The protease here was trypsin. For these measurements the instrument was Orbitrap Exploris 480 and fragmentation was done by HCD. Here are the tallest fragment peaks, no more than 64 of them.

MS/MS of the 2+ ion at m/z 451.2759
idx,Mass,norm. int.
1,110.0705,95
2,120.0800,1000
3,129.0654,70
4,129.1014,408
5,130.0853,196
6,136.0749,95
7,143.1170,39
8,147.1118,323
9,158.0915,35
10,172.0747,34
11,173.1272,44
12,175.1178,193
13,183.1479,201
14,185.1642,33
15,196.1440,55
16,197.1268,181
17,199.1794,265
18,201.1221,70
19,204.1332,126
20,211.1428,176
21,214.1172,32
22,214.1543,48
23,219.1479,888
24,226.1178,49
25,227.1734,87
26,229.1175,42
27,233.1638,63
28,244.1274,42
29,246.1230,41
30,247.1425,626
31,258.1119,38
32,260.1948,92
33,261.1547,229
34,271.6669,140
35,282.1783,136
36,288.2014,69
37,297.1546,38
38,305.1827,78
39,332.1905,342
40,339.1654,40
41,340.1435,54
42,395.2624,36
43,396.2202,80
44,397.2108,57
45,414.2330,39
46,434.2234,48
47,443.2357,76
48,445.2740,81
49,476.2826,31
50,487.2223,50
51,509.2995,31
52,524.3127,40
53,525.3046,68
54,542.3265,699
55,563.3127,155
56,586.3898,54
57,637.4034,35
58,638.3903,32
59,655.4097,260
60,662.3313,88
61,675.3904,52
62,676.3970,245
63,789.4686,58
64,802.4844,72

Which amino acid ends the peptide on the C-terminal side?
K (lysine).

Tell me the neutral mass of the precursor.
900.537 Da, found by subtracting 1.00728 from the m/z and multiplying the difference by 2.

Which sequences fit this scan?
VFLPIANK
Estimated confidence: 99%

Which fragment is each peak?
Imm-F at 120.0800, y1-H2O+ at 129.1014, y1-NH3+ at 130.0853, y1+ at 147.1118, internal LP-CO at 183.1479, internal LP at 211.1428, a2+ at 219.1479, y2-NH3+ at 244.1274, b2+ at 247.1425, y2+ at 261.1547, y5++ at 271.6669, internal PIA at 282.1783, y3+ at 332.1905, internal LPIA at 395.2624, internal PIAN at 396.2202, y4+ at 445.2740, y5-NH3+ at 525.3046, y5+ at 542.3265, y6+ at 655.4097, y7+ at 802.4844

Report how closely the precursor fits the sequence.
The mass error is -6.7 ppm, as the calculated m/z is 451.2789.

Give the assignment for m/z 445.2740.
The annotation at m/z 445.2740 is y4+, which stands for the last 4 residues (IANK), charge 1+.

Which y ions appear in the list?
y1, y2, y3, y4, y5, y6 and y7.